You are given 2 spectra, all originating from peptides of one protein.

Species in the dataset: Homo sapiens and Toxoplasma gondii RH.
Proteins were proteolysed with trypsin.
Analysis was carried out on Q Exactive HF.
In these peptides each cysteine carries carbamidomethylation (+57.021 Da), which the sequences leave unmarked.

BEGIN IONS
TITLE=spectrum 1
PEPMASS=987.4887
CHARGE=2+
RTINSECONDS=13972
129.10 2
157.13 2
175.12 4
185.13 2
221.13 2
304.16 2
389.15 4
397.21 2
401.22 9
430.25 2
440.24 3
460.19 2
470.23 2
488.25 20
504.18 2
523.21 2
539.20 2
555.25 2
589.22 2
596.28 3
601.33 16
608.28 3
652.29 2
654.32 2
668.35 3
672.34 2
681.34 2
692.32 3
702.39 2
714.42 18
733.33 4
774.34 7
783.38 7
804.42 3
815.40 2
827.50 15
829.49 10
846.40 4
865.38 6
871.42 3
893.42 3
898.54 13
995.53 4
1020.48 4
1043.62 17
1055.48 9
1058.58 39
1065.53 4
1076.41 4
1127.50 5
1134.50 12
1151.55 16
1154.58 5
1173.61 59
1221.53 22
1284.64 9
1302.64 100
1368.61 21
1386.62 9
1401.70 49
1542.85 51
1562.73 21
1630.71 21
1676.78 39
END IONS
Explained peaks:
a(2): 157.13
y(1): 175.12
b(2): 185.13
y(2): 304.16
int LDC: 389.15
y(3): 401.22
int DCAL: 460.19
y(4)-H2O: 470.23
y(4): 488.25
y(5): 601.33
b(6): 672.34
y(6): 714.42
b(7)-H2O: 783.38
y(7): 827.50
y(8): 898.54
y(9): 1058.58
y(10): 1173.61
y(11)-H2O: 1284.64
y(11): 1302.64
y(12): 1401.70
y(14): 1676.78
Sequence: AILDCVEDCALLLSPER
Conf.: secure, 99%

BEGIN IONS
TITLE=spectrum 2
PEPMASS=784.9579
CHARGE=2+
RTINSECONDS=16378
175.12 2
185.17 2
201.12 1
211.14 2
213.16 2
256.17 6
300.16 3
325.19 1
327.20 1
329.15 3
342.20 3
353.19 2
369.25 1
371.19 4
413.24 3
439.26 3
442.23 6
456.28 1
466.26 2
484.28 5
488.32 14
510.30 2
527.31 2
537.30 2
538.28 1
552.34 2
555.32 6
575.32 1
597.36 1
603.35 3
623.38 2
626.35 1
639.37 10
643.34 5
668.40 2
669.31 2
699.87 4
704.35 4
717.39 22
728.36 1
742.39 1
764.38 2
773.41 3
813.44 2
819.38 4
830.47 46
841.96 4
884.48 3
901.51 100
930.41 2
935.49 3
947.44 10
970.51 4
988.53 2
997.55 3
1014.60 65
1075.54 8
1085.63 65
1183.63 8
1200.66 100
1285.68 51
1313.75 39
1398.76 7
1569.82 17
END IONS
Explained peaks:
y(1): 175.12
int SL: 201.12
b(3): 256.17
int LDA: 300.16
int LLD: 342.20
b(4): 369.25
int DALA: 371.19
int ALLD: 413.24
a(5): 456.28
b(5)-H2O: 466.26
b(5): 484.28
y(4): 488.32
b(6)-H2O: 537.30
b(6): 555.32
y(5): 603.35
b(7): 668.40
y(6): 717.39
y(7)-NH3: 813.44
y(7): 830.47
y(8)-NH3: 884.48
y(8): 901.51
y(9): 1014.60
y(10): 1085.63
y(11)-NH3: 1183.63
y(11): 1200.66
y(12): 1313.75
Sequence: AALLDALALNDSLLR
Conf.: secure, 99%

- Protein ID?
  Transportin-3 (BN1205_081450, V4ZEH7, Toxoplasma gondii).

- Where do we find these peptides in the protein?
  AALLDALALNDSLLR (271-285), AILDCVEDCALLLSPER (657-673).

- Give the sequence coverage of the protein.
  Coverage = 32/1252 residues = 3%.